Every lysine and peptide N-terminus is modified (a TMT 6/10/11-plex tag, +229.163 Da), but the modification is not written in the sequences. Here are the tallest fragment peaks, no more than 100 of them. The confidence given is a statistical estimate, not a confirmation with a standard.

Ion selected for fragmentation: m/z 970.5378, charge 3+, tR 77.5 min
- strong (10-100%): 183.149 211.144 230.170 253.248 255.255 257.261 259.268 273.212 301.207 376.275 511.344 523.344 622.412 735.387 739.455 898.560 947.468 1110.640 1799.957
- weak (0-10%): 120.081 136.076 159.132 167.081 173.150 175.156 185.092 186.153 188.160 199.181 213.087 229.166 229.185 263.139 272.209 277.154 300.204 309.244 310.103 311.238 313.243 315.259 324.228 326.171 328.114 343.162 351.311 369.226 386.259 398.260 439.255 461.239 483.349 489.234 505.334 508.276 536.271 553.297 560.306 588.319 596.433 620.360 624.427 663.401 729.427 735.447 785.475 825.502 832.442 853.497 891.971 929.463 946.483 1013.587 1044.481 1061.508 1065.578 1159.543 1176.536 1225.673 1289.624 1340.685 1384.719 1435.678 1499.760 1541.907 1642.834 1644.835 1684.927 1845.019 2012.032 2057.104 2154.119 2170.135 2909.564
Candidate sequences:
- APLIDNPDFKDDPDLYVFK: very high
Modified residues: only the fixed ones
Molecular formula: C128[13C]12H212N25[15N]3O38
Precursor error: +2.9 ppm
Matched intensity: 53%
Source protein: Calreticulin (KIW84_064128, A0A9D4WAS3)
Organism: Pisum sativum
Residues the ladder does not order: P7-D8, F9-K10
Interpreted peaks:
376.275  y1 +K
523.344  y2 +F
622.412  y3 +V
785.475  y4 +Y
898.560  y5 +L
1013.587  y6 +D
1110.640  y7 +P
1225.673  y8 +D
1340.685  y9 +D
1845.019  y11 +FK
2057.104  y13 +PD
301.207  b1 +A
398.260  b2 +P
511.344  b3 +L
624.427  b4 +I
739.455  b5 +D
853.497  b6 +N
1065.578  b8 +PD
1684.927  b11 +FKD
1799.957  b12 +D
2012.032  b14 +PD
505.334  y2-H2O
2154.119  y14-NH3
891.971  b12-NH3^2
273.212  a1
483.349  a3
596.433  a4
825.502  a6
324.228  PLI internal
326.171  PDL internal
328.114  DDP internal
343.162  IDN internal
439.255  PLID internal
489.234  PDLY internal
553.297  PLIDN internal
588.319  KDD internal
620.360  DFK internal
735.387  DFKD internal
832.442  PDFKD internal
947.468  PDFKDD internal
120.081  imm F
136.076  imm Y
230.170  whole tag

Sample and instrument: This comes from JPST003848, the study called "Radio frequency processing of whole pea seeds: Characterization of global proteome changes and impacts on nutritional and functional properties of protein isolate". The sample comes from Lathyrus oleraceus subsp. oleraceus. Sample details: material: seed protein isolate. Peptides were produced with trypsin as the protease. Acquisition was done on Q Exactive.